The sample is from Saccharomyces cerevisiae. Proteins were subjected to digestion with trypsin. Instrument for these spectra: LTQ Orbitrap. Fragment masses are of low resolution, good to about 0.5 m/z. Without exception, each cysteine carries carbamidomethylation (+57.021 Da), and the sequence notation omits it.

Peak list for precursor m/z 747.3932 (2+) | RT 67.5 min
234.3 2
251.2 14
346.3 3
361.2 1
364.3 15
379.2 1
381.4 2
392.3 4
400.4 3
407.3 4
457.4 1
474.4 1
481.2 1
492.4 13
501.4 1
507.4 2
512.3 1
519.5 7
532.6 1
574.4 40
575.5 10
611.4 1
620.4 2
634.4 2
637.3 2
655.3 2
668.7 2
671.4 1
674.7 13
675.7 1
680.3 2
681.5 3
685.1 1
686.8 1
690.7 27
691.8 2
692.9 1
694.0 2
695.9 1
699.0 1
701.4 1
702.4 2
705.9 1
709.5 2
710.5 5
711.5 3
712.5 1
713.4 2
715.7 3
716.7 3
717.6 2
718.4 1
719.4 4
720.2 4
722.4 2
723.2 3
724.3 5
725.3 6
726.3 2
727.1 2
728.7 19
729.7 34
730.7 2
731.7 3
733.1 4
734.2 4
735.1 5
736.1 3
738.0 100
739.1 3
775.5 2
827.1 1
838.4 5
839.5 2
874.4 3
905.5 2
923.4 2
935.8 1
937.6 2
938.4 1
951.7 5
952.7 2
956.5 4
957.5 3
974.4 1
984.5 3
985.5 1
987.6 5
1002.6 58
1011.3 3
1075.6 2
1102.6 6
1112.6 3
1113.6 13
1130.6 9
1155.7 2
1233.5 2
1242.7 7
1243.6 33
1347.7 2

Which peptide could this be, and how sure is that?
LHLQPGEVLDMNK, 99%

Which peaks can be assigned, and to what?
251.2  b2
346.3  b3-H2O
364.3  b3
392.3  y3
492.4  b4
620.4  y5
674.7  b12 2+
690.7  y12 2+
702.4  y6-NH3
719.4  y6
738.0  precursor-H2O 2+
775.5  b7
874.4  b8
905.5  y8
984.5  y9-H2O
987.6  b9
1002.6  y9
1102.6  b10
1112.6  y10-H2O
1113.6  y10-NH3
1130.6  y10
1243.6  y11